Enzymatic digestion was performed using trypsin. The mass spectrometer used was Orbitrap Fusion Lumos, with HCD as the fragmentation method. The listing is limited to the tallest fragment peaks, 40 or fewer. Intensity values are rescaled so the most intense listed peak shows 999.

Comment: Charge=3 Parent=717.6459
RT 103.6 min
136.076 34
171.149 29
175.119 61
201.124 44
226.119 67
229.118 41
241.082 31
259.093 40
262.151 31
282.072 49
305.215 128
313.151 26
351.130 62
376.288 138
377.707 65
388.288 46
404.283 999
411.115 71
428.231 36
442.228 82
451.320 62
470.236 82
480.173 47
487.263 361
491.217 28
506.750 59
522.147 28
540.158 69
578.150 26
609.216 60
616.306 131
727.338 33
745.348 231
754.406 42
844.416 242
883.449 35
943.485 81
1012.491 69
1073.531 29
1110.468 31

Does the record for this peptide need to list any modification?
Yes, the peptide is modified: a TMTpro tag on the N-terminus, phosphorylation on S3 and phosphorylation on S4.

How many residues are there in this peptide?
It contains 15 residues.

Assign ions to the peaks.
m/z 175.119: y1
m/z 262.151: y2
m/z 487.263: y4
m/z 616.306: y5
m/z 745.348: y6
m/z 844.416: y7
m/z 943.485: y8
m/z 404.283: b1
m/z 470.236: y4-NH3
m/z 727.338: y6-H2O
m/z 1110.468: b7-H3PO4
m/z 376.288: a1
m/z 201.124: internal EV-CO
m/z 226.119: internal PQ
m/z 229.118: internal EV
m/z 241.082: internal EE-H2O
m/z 259.093: internal EE
m/z 313.151: internal PQS
m/z 305.215: cleaved tag

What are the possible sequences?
{"[TMTpro]-VPS[Phospho]S[Phospho]DEEVVEEPQSR": "very high, 99%"}

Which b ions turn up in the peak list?
b1.

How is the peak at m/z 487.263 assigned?
m/z 487.263, ion y4, the last 4 residues (PQSR), charge 1+.

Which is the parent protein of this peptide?
182 kDa tankyrase-1-binding protein (TNKS1BP1, Q9C0C2), residues 1618 to 1632.